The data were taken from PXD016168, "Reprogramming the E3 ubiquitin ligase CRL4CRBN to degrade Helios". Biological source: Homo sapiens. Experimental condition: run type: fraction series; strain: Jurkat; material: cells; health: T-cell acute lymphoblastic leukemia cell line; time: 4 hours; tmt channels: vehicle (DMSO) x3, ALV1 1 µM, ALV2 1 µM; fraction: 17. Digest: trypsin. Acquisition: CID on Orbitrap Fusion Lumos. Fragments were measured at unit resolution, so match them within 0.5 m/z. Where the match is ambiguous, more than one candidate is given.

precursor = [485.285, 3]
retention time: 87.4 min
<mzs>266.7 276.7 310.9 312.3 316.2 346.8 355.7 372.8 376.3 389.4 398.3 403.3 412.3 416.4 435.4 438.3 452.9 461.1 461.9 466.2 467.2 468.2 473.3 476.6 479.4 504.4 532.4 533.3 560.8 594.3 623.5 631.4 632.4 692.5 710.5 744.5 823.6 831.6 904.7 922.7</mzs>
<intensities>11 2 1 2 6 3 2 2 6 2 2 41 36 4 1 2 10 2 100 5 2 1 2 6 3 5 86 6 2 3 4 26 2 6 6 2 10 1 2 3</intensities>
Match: [TMT6plex]-AGPPASIVPLM[Oxidation]R (confidence 0.90)
Molecular formula: C62[13C]4H113N16[15N]O17S
Intensity explained: 88%
Backbone bonds with an ion: 4 of 11
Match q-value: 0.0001
Measured neutral mass: 1452.833 Da
Order taken from the database: A1-A5, P9-R12
Ion assignments: 461.9 b8^2; 532.4 y4; 403.3 b7-H2O^2; 412.3 b7^2; 631.4 y5; 266.7 y4^2; 452.9 b8-H2O^2; 823.6 b7; 710.5 b6; 692.5 b6-H2O; 316.2 y5^2; 533.3 y4 13C; 416.4 y7^2; 623.5 b5; 346.8 b6-H2O^2; 922.7 b8; 479.4 prec-H2O^3; 355.7 b6^2; 632.4 y5 13C; 744.5 y6; 831.6 y7